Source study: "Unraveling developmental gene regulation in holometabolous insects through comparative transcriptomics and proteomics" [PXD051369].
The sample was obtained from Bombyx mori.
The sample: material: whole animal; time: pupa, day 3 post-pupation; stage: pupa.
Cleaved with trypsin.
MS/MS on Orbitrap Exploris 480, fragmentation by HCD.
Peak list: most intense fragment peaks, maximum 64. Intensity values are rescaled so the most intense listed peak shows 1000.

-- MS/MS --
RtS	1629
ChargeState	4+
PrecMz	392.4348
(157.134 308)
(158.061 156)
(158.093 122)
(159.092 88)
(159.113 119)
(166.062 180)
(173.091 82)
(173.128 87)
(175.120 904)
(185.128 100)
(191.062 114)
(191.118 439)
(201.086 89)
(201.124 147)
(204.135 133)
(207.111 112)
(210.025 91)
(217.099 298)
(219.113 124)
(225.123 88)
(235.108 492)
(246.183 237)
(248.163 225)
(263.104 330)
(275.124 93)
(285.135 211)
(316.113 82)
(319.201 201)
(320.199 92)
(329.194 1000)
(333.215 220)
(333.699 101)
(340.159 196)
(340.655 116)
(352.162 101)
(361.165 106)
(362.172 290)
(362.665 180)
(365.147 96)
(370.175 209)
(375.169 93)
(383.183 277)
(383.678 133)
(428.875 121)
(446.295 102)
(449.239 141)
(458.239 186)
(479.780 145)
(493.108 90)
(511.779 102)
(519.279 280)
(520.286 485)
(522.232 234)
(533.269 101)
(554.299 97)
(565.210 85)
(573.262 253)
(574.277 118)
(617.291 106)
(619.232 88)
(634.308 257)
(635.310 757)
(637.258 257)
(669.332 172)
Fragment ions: y2 246.183; y3 333.215; y4 446.295; b2 219.113; a2 191.118
Assignment: AFHHNDDM[Oxidation]HISVK
Confidence: very likely
Modifications: oxidation on M8
Chemical formula: C67H99N21O21S
Theoretical neutral mass: 1565.7045 Da
Error: +3.6 ppm
Backbone bonds with an ion: 4 of 12
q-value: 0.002
Order not fixed by the main ion series: A1-F2, H3-H9, V12-K13